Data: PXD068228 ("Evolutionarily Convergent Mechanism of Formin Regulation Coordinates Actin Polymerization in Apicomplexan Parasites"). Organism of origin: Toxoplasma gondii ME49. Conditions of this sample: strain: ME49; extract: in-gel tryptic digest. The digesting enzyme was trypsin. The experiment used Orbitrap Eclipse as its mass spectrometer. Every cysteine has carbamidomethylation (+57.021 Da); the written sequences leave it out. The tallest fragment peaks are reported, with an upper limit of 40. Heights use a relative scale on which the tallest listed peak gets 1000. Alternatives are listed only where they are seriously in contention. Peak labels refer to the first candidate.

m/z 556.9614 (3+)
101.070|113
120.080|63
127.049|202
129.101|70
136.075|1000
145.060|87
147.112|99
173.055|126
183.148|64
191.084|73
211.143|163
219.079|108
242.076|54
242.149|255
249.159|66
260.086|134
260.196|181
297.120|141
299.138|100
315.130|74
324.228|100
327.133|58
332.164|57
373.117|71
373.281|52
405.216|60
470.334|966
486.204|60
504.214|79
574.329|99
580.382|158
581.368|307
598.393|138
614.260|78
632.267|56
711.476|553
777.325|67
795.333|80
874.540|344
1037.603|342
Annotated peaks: [(101.070, "imm(Q)"), (129.101, "y1-H2O"), (136.075, "imm(Y)"), (145.060, "a2"), (147.112, "y1"), (173.055, "b2"), (183.148, "PL-CO internal"), (191.084, "SM-CO internal"), (211.143, "PL internal"), (219.079, "SM internal"), (242.076, "b3-H2O"), (242.149, "LQ internal"), (260.086, "b3"), (260.196, "y2"), (299.138, "YY-CO internal"), (324.228, "PLL internal"), (327.133, "YY internal"), (332.164, "SML internal"), (373.117, "b4-H2O"), (373.281, "y3"), (405.216, "LQY internal"), (470.334, "y4"), (486.204, "b5-H2O"), (504.214, "b5"), (581.368, "y5-NH3"), (598.393, "y5"), (614.260, "b6-H2O"), (632.267, "b6"), (711.476, "y6"), (777.325, "b7-H2O"), (795.333, "b7"), (874.540, "y7"), (1037.603, "y8")]
Best hit: GDSMLQYYLQPLLK (secure)
Share of listed intensity explained: 88% | Protein's organism: Toxoplasma gondii